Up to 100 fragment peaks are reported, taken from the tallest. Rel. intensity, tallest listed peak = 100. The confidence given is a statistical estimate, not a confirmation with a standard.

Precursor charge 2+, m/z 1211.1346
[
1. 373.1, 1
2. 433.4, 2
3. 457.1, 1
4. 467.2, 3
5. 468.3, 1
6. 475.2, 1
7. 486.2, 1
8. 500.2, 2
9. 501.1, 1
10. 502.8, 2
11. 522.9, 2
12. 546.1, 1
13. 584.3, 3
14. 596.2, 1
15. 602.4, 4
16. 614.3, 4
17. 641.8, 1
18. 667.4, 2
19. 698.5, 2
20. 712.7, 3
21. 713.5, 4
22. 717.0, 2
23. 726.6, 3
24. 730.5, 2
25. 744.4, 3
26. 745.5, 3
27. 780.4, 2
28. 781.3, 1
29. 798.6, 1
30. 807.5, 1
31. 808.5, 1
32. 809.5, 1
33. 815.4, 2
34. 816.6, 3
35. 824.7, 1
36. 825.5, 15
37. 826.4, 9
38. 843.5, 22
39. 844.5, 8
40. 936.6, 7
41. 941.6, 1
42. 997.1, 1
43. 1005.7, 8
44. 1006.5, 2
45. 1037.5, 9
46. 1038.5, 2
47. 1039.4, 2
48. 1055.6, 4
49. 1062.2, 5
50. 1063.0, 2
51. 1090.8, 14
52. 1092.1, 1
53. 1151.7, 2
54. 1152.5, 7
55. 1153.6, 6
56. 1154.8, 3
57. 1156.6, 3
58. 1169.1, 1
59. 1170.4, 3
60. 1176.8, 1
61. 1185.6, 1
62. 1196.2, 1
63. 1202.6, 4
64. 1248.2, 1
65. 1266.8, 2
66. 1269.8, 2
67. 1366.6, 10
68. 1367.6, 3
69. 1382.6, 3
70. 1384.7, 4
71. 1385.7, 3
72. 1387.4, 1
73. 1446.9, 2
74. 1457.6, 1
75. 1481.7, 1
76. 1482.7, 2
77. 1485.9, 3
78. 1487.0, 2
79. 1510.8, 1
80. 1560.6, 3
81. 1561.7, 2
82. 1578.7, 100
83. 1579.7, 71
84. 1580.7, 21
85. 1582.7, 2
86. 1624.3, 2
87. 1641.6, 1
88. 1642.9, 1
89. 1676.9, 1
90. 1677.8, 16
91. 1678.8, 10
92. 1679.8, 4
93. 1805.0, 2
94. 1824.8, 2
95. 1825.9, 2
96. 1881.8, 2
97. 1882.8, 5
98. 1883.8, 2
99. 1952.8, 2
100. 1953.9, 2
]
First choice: IQGIGAGFVPDTLN[+0.9840]TGVYDEIIK (confidence 99%)
Modifications: deamidation on N14; Monoisotopic mass: 2420.2475 Da; Intensity explained: 67%; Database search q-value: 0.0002; Precursor neutral mass: 2420.255 Da; Order not fixed by the main ion series: I1-Q2, G5-A6, P10-D11, G16-Y18, D19-K23
Peak annotations: 936.6 y8; 1037.5 y9; 1152.5 y10; 1578.7 y14; 1677.8 y15; 1824.8 y16; 1881.8 y17; 1005.7 y19^2; 1062.2 y20^2; 1090.8 y21^2; 744.4 b8; 843.5 b9; 1055.6 b11; 1156.6 b12; 1269.8 b13; 1384.7 b14; 1485.9 b15; 1805.0 b18; 1560.6 y14-H2O; 825.5 b9-H2O; 1366.6 y12 or b14-H2O; 844.5 b9 isotope; 1153.6 y10 isotope; 1385.7 b14 isotope; 1487.0 b15 isotope; 1579.7 y14 isotope; 1678.8 y15 isotope; 1825.9 y16 isotope

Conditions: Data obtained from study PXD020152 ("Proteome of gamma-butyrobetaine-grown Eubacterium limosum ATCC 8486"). The sample derives from Eubacterium limosum. Proteome of Eubacterium limosum grown on gamma-butyrobetaine to identify enzymes for its demethylation. Four biological replicate cultures were analyzed; comparison to lactate-grown cells comes from earlier datasets. Conditions of this sample: strain: ATCC 8486; genome: CP019962.1; material: cells; treatment: gamma-butyrobetaine as growth substrate; dose: 50 mM; medium: defined anaerobic low salt medium. Protein digestion was performed with trypsin. Source instrument: Orbitrap Fusion. Fragment m/z values are accurate only to about 0.5.